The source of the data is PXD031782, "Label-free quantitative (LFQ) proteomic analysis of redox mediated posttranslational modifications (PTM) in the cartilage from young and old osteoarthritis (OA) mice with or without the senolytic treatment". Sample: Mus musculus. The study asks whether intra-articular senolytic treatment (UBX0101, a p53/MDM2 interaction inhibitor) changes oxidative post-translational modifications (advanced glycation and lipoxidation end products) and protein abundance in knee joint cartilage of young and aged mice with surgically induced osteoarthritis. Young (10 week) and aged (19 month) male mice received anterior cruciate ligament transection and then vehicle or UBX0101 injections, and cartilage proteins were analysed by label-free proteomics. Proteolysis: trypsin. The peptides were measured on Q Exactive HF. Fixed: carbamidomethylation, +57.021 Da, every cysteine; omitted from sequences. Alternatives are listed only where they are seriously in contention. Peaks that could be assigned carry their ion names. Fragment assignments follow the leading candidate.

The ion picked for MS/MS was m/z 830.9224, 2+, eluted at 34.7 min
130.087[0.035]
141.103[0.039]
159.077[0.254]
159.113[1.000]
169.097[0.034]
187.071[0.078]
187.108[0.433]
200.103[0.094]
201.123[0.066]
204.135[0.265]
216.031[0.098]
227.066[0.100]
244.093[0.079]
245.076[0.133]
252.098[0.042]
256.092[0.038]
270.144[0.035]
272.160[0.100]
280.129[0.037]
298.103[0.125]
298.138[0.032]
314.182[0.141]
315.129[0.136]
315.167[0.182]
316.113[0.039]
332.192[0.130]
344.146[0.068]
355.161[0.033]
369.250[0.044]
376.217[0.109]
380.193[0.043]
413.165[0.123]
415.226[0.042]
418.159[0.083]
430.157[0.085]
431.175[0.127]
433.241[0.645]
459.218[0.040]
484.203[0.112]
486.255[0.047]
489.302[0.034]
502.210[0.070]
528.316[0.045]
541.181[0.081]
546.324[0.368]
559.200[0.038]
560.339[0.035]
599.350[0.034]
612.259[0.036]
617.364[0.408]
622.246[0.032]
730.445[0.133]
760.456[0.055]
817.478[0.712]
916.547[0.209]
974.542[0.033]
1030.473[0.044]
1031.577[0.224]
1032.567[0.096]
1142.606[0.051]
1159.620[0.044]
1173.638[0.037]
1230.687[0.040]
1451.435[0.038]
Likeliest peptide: not identified
Neutral mass: 1659.830 Da